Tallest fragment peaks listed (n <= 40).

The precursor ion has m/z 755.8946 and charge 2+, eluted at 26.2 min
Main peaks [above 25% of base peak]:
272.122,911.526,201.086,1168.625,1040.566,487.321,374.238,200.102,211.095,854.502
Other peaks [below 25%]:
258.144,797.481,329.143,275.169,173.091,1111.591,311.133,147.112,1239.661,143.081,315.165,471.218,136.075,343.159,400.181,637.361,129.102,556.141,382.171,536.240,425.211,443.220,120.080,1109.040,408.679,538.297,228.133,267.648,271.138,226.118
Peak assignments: 147.112 = y1 +K; 275.169 = y2 +Q; 374.238 = y3 +V; 487.321 = y4 +I; 797.481 = y7 +PNV; 854.502 = y8 +G; 911.526 = y9 +G; 1040.566 = y10 +E; 1168.625 = y12 +GA; 1239.661 = y13 +A; 201.086 = b2 +AE; 272.122 = b3 +A; 343.159 = b4 +A; 400.181 = b5 +G; 471.218 = b6 +A; 129.102 = y1-H2O; 258.144 = y2-NH3; 382.171 = b5-H2O; 173.091 = a2; 315.165 = a4; 443.220 = a6; 143.081 = internal AA; 200.102 = internal AAG; 228.133 = internal VQ; 271.138 = internal AAGA; 329.143 = internal EAAG
Best match: AEAAGAEGGPNVIVQK, very high
Modifications: none
Elemental formula: C64H107N19O23
Share of listed intensity explained: 80%
Backbone bonds with an ion: 12 of 15
Source protein: Rho GDP-dissociation inhibitor 3 (LOC116295375, A0A6P8HUR1)
Location: 55-70
Measured neutral mass: 1509.775 Da
Order not fixed by the main ion series: A1-E2, P10-V12

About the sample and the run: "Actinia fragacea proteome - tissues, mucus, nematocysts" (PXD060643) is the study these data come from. Sample from Actinia fragacea. Experimental condition: extract: SDT buffer protein extract, trypsin digest. The protein sample was treated with trypsin for digestion. Measurements were performed with Q Exactive HF as the instrument.